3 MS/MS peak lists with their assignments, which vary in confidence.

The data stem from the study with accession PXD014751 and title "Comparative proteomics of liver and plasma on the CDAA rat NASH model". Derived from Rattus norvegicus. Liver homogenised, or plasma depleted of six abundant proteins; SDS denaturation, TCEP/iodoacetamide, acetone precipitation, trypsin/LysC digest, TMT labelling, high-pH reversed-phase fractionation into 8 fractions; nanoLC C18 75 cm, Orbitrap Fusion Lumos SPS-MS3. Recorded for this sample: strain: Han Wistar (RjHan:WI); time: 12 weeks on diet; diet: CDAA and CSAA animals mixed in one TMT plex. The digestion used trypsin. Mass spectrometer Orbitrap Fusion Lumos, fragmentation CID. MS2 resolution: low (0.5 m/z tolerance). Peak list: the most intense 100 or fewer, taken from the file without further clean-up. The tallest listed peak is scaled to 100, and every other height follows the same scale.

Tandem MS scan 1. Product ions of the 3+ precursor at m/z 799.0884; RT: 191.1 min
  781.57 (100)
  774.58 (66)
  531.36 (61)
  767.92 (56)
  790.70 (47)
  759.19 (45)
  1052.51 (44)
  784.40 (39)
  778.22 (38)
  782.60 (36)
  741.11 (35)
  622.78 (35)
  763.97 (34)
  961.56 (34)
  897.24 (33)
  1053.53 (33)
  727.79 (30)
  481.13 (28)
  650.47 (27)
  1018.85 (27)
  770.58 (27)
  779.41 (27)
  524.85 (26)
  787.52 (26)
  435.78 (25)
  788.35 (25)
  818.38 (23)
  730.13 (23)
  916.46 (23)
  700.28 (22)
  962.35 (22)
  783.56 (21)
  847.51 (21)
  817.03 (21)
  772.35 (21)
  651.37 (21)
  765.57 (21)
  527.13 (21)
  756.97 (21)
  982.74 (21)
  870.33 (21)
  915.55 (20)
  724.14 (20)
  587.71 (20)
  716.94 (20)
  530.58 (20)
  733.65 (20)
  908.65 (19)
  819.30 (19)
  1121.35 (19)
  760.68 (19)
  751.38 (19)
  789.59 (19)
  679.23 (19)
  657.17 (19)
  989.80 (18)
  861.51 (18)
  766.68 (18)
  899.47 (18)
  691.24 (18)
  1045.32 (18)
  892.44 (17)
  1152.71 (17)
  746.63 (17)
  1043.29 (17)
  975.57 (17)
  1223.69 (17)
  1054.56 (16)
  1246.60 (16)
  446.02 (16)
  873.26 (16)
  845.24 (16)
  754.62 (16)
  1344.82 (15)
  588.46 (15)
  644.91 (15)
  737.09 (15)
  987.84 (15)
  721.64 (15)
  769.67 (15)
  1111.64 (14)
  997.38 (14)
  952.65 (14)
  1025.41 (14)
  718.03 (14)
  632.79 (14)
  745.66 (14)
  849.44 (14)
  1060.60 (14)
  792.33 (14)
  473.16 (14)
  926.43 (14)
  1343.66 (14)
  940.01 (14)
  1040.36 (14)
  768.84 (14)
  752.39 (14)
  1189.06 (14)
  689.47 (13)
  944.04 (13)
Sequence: unknown

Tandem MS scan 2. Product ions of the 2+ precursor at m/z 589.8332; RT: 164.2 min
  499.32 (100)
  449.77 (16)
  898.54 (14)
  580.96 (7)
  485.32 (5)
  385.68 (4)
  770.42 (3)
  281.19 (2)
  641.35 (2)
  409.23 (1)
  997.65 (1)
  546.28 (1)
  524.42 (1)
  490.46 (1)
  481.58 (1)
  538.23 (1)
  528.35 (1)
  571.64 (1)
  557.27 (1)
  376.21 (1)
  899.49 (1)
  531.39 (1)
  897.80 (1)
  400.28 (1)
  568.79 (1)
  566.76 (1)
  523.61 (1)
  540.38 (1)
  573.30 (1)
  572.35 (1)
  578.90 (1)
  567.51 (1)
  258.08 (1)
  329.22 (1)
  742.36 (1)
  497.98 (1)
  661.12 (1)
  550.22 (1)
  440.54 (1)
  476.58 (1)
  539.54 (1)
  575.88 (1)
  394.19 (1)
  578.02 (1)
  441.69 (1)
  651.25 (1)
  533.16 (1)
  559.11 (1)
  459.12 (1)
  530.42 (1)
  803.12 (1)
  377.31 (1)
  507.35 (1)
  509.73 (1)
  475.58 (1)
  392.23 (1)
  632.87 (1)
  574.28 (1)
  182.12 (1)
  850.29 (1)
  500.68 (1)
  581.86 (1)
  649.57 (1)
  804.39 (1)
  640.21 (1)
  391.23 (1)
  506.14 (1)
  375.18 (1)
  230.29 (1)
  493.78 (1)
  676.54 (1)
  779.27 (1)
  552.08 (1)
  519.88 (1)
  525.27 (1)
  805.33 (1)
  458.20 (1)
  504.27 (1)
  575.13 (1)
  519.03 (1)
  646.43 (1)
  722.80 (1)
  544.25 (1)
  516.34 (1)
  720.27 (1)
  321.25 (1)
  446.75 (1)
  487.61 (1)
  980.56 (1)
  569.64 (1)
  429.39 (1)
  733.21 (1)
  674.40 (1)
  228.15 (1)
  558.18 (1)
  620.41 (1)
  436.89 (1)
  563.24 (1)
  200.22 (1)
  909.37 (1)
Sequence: (tmt)-VAQLEQVY
Confidence in the match: 90%
Modifications: a TMT 6/10/11-plex tag on the N-terminus | Elemental formula: C51[13C]4H88N11[15N]O16 | Calculated mass: 1177.6546 Da | Error: -2.3 ppm | Explained intensity: 14% | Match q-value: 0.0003
Annotation:
281.19: y2
580.96: precursor-H2O++
770.42: b5
898.54: b6
899.49: b6 13C

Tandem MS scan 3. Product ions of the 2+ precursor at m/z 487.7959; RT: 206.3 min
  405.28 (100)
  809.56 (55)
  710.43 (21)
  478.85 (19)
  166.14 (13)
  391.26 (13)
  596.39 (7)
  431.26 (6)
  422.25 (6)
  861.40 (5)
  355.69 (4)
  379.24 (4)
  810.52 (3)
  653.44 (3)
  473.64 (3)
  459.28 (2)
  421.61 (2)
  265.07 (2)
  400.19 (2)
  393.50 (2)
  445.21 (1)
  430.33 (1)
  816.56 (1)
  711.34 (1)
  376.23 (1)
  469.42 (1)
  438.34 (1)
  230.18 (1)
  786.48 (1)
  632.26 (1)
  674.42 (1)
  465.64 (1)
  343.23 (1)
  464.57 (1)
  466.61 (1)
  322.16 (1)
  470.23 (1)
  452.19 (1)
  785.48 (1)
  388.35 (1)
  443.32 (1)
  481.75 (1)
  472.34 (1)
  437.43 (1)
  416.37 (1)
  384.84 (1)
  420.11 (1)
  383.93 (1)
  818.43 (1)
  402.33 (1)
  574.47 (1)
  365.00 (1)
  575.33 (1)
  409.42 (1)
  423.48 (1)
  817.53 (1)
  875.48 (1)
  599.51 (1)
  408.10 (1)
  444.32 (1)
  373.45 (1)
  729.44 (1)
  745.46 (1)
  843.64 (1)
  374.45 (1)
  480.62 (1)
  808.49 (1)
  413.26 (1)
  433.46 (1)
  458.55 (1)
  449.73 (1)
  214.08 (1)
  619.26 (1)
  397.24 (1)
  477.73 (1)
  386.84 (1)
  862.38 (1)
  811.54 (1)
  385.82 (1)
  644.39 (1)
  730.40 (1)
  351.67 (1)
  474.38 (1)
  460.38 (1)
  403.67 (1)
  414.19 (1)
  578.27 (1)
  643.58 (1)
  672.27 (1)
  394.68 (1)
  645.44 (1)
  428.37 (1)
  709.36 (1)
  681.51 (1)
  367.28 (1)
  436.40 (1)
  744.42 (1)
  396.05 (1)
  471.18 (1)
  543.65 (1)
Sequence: (tmt)-LGPVGGVF
Confidence in the match: 99%
Modifications: a TMT 6/10/11-plex tag on the N-terminus | Elemental formula: C44[13C]4H76N9[15N]O11 | Calculated mass: 973.5800 Da | Error: -2.8 ppm | Explained intensity: 39% | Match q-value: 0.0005
Annotation:
166.14: y1
379.24: y4
478.85: precursor-H2O++
596.39: b4
653.44: b5
710.43: b6
711.34: b6 13C
809.56: b7
810.52: b7 13C